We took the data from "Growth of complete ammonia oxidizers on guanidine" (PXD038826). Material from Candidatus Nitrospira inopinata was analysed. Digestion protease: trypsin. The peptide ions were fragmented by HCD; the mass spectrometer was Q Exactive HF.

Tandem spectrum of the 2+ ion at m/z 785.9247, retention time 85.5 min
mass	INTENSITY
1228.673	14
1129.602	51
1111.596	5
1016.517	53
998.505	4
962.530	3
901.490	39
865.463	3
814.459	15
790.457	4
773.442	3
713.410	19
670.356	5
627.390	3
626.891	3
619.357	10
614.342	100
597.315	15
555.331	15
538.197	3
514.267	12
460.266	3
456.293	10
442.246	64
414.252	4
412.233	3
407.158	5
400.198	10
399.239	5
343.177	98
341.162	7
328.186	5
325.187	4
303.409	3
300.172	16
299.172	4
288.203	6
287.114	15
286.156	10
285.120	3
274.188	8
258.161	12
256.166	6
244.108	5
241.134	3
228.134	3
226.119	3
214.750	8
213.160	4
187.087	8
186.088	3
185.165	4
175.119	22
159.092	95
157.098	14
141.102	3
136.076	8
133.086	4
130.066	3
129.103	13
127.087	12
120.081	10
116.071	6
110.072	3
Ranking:
1. [Carbamyl]-LWVLDSTVPGWVR (prob. 90%)
Mods: carbamylation on the N-terminus
Chemical formula: C74H111N19O19
Calculated monoisotopic mass: 1569.8304 Da
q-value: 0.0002
Source protein: Glucose-6-phosphate isomerase (NITINOP_0912, A0A0S4KQ44)
Residues: 111-123
Species: Candidatus Nitrospira
Residues whose order the peaks leave open: P9-G10
Fragment annotation: 129.103 a1, 157.098 b1, 159.092 immonium W, 175.119 y1, 185.165 int. VL-CO, 213.160 int. VL, 244.108 int. GW, 258.161 int. WV-CO, 274.188 y2, 286.156 int. WV, 328.186 int. VLD, 341.162 int. PGW, 343.177 b2, 399.239 int. WVL, 414.252 a3, 442.246 b3, 460.266 y3, 514.267 int. WVLD, 555.331 b4, 597.315 y5-NH3, 614.342 y5, 670.356 b5, 713.410 y6, 814.459 y7, 901.490 y8, 998.505 y9-H2O, 1016.517 y9, 1129.602 y10, 1228.673 y11